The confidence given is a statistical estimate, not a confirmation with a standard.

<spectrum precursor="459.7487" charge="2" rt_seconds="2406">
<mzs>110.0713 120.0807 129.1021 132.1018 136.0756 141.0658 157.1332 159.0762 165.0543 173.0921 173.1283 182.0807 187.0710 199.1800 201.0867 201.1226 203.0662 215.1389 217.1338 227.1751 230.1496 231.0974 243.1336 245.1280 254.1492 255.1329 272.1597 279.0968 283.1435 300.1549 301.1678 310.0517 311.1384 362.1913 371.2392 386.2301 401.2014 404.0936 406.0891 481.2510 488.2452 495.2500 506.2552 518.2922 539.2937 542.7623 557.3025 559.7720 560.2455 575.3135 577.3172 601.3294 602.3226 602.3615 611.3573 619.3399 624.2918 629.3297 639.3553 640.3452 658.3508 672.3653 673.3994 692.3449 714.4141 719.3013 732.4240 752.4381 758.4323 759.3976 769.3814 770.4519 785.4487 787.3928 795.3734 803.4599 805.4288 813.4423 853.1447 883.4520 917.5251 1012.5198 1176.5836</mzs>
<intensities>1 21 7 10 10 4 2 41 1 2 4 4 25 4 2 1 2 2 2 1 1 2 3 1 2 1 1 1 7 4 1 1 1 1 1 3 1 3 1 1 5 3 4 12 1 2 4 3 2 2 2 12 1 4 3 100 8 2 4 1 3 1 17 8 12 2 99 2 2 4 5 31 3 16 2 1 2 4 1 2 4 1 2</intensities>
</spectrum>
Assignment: DALTRTEL
Confidence: very high
Modified residues: none
Molecular formula: C38H67N11O15
Precursor error: +1.1 ppm
Cleavages seen: 7 of 7
Protein match: DnaJ homolog subfamily C member 1 (DNAJC1, Q96KC8)
Taxon: Homo sapiens
Neutral mass: 917.483 Da
Interpreted peaks:
y5	619.3399
y6	732.4240
a2	159.0762
b2	187.0710
b7	787.3928
y4	518.2922
y5-H2O	601.3294
y6-H2O	714.4141
y1	132.1018
b7-H2O	769.3814
int(TRTE)	488.2452
b5	557.3025
a7	759.3976
b3	300.1549
y2-H2O	243.1336
y7-H2O	785.4487
b6	658.3508
int(TE)	231.0974
int(LT)	215.1389
b4	401.2014
y7	803.4599
y5-H2O^2	301.1678
y3	362.1913
a3	272.1597
b6-H2O	640.3452
int(LTR)	371.2392
b5-H2O	539.2937

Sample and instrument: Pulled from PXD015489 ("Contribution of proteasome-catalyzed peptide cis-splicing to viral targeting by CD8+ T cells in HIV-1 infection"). The sample material stems from Homo sapiens. Sample details: strain: C8166; material: T cell line cells; treatment: uninfected; extract: HLA class I-bound peptides (W6/32 immunoprecipitation). The spectra come from peptides that were not subjected to protease digestion. The instrument was Orbitrap Fusion Lumos.